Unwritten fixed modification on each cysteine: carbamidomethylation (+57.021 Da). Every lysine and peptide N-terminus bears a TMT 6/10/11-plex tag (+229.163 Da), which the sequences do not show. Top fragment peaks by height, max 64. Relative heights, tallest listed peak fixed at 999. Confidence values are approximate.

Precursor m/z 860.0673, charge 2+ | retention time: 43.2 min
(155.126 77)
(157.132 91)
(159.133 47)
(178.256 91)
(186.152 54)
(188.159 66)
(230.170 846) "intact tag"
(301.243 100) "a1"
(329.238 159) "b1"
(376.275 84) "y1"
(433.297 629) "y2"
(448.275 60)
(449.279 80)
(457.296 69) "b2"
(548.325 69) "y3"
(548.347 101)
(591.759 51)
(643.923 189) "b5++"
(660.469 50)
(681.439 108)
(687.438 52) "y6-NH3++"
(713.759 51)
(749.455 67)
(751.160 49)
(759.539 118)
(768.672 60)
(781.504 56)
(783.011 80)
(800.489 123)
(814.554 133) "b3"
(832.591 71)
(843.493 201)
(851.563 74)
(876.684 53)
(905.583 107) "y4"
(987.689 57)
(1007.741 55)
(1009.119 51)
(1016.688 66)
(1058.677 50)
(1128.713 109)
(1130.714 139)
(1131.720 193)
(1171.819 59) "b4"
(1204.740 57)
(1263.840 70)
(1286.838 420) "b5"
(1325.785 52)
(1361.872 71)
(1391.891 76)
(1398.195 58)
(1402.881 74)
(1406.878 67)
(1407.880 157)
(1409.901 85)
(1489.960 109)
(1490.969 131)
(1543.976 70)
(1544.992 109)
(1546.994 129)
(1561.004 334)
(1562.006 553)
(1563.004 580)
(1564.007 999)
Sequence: VQKKDGK
How sure: confident
Mods: only the fixed ones
Calculated mass: 1718.1226 Da
Precursor error: -1.5 ppm
Cleavages seen: 6 of 6
Measured neutral mass: 1718.120 Da

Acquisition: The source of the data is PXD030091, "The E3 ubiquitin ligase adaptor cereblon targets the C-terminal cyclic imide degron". The study covers Homo sapiens and Bos taurus. Sample conditions: strain: MM.1S; material: cells. Proteolytic enzyme: trypsin. The instrument in this experiment was Orbitrap Fusion Lumos; ions were fragmented by HCD.